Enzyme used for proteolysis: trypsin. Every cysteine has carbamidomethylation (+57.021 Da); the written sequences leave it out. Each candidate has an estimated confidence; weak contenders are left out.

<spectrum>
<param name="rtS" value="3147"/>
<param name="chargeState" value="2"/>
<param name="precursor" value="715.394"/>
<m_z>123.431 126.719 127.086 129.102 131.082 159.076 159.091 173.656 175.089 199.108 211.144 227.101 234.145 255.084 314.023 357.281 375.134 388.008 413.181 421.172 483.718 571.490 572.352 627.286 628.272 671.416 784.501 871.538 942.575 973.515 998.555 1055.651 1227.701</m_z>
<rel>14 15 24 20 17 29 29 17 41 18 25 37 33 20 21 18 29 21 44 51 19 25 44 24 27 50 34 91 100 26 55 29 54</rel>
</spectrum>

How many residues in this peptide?
14 residues in total.

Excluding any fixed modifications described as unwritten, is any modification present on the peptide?
Nope.

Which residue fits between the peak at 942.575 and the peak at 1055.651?
The spacing comes out at 113.076. That corresponds to leucine or isoleucine (L/I), residue mass 113.084.

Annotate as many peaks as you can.
mz,ion
572.352,y5
671.416,y6
784.501,y7
871.538,y8
942.575,y9
1055.651,y10
1227.701,y12
375.134,b4
628.272,b7-H2O
175.089,a2
131.082,internal-AS-CO
159.076,internal-AS

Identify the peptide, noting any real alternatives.
AMGDLASLVLLNGR
Probability: 0.99

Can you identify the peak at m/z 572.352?
The signal at m/z 572.352 corresponds to y5, namely the last 5 residues (LLNGR), charge 1+.

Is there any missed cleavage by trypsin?
Count: 0.